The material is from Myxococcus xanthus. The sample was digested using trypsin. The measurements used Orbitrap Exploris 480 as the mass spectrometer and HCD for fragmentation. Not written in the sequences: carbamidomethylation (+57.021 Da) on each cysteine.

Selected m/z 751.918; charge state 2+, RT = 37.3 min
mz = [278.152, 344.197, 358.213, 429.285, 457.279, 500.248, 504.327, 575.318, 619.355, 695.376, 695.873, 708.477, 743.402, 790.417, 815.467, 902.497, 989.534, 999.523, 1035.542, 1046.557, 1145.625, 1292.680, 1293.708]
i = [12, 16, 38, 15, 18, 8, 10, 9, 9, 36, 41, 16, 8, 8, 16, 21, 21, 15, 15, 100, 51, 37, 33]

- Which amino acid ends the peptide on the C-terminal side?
  K, that is, lysine.

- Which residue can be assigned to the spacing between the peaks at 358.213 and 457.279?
  The separation is 99.066, consistent with valine (V) at residue mass 99.068.

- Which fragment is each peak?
  * 278.152 = y2
* 344.197 = int(PFV)
* 358.213 = b3
* 429.285 = a4
* 457.279 = b4
* 504.327 = y4
* 619.355 = y5
* 695.376 = y13 2+
* 695.873 = y13 2+ M+1
* 743.402 = parent-NH3 2+
* 815.467 = y7
* 902.497 = y8
* 989.534 = y9
* 999.523 = b10
* 1046.557 = y10
* 1145.625 = y11
* 1292.680 = y12

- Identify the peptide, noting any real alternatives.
  LPFVGSSPVDLLMK (near certain)

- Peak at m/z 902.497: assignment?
  Ion: y8. m/z: 902.497. Corresponds to the last 8 residues (SPVDLLMK), charge 1+.

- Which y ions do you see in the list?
  y2, y4, y5, y7, y8, y9, y10, y11, y12 and y13.

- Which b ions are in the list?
  b3, b4 and b10.

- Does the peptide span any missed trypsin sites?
  None were missed.